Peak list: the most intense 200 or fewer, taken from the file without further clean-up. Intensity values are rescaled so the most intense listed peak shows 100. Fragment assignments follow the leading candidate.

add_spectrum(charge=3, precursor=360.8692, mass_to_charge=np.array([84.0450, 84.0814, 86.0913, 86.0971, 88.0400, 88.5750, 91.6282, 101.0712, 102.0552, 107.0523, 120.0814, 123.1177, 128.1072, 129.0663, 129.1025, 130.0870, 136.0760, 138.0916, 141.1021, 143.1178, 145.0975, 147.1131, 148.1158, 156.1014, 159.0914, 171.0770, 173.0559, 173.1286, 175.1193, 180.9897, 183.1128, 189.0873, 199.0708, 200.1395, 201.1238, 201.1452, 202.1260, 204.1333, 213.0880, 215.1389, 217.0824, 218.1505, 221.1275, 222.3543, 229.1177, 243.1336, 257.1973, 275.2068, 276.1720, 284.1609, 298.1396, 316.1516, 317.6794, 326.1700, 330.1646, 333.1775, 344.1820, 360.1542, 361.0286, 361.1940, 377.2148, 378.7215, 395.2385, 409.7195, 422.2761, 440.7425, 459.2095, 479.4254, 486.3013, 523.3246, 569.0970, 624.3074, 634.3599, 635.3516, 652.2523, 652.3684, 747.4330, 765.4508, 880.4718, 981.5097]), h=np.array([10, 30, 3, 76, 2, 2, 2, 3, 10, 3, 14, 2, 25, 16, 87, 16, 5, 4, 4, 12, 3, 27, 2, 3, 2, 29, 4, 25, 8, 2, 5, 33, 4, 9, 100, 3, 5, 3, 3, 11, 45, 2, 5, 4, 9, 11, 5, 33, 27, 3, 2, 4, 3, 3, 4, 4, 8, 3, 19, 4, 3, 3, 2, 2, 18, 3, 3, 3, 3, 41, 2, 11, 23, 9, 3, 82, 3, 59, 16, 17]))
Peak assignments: 147.11 = y1 +K | 275.21 = y2 +K | 422.28 = y3 +F | 523.32 = y4 +T | 652.37 = y5 +E | 765.45 = y6 +I | 880.47 = y7 +D | 440.74 = y7(2+) | 201.12 = b2 +VT | 316.15 = b3 +D | 129.10 = y1-H2O | 130.09 = y1-NH3 | 257.20 = y2-H2O | 634.36 = y5-H2O | 317.68 = y5-H2O(2+) | 747.43 = y6-H2O | 183.11 = b2-H2O | 298.14 = b3-H2O | 173.13 = a2 | 189.09 = int TD-CO | 199.07 = int TD-H2O | 215.14 = int IE-CO | 217.08 = int TD | 229.12 = int DI | 243.13 = int IE | 276.17 = int FK | 326.17 = int IET-H2O | 330.16 = int TDI | 344.18 = int IET | 459.21 = int TDIE | 84.05 = immonium E-H2O | 84.08 = immonium K-NH3 | 86.10 = immonium L/I | 88.04 = immonium D | 102.06 = immonium E | 120.08 = immonium F | 148.12 = y1+i | 202.13 = b2+i
Best hit: VTDIETFKK
Confidence: high, 99%
Calculated monoisotopic mass: 1079.5863 Da
Explained intensity: 77%
Cleavages seen: 7 of 8
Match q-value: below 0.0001
Taxon: Verticillium dahliae
Measured neutral mass: 1079.586 Da
Order not shown by the fragments: V1-T2

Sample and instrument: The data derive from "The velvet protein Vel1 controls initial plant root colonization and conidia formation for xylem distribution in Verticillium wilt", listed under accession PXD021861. Sample origin: Verticillium dahliae JR2. Sample details: strain: JR2; material: mycelium; medium: potato dextrose medium; time: 72 h growth; extract: GFP-Trap affinity pull-down. Digestion enzyme: trypsin. MS used: Q Exactive HF. Fragment m/z values are singly charged equivalents where a charge could be assigned, and as recorded otherwise.